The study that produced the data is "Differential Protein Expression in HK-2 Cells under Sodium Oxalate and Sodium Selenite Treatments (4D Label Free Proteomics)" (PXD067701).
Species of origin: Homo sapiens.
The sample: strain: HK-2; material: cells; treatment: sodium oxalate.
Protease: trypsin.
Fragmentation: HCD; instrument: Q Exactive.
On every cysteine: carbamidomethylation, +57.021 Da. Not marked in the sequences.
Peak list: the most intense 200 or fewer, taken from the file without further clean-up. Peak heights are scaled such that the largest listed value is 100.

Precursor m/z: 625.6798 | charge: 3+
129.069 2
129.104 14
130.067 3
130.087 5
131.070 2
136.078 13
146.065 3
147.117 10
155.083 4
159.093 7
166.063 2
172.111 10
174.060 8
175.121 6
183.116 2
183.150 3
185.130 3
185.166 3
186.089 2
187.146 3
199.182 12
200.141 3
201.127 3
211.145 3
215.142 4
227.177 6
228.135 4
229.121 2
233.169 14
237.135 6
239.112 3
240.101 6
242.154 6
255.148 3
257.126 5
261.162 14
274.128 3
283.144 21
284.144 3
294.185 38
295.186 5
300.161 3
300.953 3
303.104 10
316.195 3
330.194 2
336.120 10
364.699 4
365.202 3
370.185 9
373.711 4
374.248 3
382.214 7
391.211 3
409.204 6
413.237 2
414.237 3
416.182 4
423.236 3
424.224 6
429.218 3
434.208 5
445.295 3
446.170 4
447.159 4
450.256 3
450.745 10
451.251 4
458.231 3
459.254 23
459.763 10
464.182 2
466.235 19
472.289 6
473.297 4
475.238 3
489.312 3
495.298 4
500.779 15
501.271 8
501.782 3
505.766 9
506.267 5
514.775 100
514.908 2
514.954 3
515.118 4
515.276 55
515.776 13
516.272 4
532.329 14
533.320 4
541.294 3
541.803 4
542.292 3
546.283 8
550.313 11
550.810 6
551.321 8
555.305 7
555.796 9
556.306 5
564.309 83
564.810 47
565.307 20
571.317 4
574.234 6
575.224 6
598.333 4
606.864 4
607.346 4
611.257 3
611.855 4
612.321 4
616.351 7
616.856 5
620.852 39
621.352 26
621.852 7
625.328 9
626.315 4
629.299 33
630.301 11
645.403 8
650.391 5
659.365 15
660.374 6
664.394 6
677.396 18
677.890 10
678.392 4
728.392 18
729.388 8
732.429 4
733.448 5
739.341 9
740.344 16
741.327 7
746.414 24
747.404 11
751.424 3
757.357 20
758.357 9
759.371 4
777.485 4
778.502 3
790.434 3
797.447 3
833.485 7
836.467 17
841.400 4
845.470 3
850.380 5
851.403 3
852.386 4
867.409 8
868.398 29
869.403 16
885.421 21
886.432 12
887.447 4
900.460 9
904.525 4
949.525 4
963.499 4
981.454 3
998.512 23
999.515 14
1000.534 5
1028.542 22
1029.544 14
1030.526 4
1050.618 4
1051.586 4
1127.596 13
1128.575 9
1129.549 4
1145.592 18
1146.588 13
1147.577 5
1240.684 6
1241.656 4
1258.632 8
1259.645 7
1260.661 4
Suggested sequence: LLDNWDTLASTLSK[+43.0058]VR
Certainty: 0.40
Measured neutral mass: 1874.018 Da
Assignments: 757.357: b6; 740.344: b6-NH3; 532.329: y4; 199.182: a2; 758.357: b6 isotope; 739.341: b6-H2O; 645.403: y5; 833.485: y7; 159.093: imm. W; 175.121: y1; 227.177: b2; 1129.549: b10; 904.525: y8; 445.295: y3